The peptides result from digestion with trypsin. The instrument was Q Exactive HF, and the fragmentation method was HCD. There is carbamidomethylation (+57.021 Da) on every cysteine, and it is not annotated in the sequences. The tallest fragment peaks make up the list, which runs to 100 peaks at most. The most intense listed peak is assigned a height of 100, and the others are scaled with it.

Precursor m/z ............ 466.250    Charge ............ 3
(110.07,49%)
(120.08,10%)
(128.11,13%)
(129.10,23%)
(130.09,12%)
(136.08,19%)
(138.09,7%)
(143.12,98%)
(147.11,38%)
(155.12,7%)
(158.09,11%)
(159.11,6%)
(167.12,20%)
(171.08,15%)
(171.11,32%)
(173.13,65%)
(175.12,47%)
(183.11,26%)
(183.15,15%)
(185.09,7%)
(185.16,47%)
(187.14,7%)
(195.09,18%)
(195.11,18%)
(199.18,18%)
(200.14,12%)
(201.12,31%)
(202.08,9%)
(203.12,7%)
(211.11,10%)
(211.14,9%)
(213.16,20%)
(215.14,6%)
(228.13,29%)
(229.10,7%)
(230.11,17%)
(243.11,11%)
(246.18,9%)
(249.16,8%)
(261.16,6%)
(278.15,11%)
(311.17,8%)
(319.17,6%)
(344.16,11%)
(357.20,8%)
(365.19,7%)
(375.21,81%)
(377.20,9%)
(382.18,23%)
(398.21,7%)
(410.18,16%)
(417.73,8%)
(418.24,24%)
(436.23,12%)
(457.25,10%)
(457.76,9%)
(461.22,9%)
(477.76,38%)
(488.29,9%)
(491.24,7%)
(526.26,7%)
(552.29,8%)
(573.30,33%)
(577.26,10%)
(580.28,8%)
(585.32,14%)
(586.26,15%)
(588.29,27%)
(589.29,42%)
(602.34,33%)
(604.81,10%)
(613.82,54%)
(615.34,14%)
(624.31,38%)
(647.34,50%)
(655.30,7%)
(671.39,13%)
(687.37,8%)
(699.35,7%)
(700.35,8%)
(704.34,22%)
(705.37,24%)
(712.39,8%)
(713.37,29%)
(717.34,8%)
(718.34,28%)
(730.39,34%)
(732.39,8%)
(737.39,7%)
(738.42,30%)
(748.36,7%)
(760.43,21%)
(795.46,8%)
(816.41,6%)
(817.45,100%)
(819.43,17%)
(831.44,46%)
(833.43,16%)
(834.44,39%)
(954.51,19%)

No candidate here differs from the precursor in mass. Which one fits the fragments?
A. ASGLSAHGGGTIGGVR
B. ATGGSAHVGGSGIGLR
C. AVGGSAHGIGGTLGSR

Choose C, AVGGSAHGIGGTLGSR. b and y ions that find a matching peak: 2 for A, 2 for B and 11 for C.

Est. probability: 99%
Fragment matches:
- immonium H, 110.07
- a_2, 143.12
- y_1-NH3, 158.09
- b_2, 171.11
- y_1, 175.12
- a_3, 200.14
- internal-GGS, 202.08
- b_3, 228.13
- y_3, 319.17
- internal-HGIG, 365.19
- y_10++, 477.76
- a_7, 552.29
- y_6-NH3, 573.30
- b_7, 580.28
- y_14-H2O++, 604.81
- y_14++, 613.82
- y_7, 647.34
- b_9-H2O, 732.39
- y_8, 760.43
- y_9, 817.45
- y_10, 954.51